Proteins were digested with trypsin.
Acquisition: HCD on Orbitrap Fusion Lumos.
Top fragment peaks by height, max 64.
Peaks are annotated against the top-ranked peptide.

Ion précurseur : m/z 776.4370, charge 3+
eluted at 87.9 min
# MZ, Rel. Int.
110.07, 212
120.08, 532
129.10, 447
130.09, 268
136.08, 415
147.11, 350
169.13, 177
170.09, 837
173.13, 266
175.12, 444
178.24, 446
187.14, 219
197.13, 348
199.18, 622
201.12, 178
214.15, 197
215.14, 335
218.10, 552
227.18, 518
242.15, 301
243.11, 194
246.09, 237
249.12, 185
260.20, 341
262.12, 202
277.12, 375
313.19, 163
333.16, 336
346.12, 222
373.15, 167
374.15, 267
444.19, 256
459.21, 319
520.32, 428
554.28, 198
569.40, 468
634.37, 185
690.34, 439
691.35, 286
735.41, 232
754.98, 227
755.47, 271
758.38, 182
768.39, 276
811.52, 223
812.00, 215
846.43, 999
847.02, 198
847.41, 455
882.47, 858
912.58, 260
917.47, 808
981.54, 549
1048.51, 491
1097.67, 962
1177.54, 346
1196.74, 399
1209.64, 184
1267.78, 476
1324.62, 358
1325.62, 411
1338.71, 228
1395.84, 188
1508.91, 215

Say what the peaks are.
147.11	y1
260.20	y2
187.14	y3^2
569.40	y5
912.58	y8
1097.67	y10
1196.74	y11
1267.78	y12
1395.84	y13
1508.91	y14
847.02	y16^2
246.09	b2
374.15	b3
129.10	y1-H2O
130.09	y1-NH3
218.10	a2
313.19	int LQA
333.16	int NFA
120.08	imm F

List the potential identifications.
NMQNFALLQAVGQTNKPVLLK (prob. 99%)
Another precursor seems to contribute: ILFEMAGVSEEVAR, 2+, precursor 775.90. Ions: y1 175.12, b2 227.18, y8 846.43, y9 917.47, y10 1048.51, y11 1177.54, y12 1324.62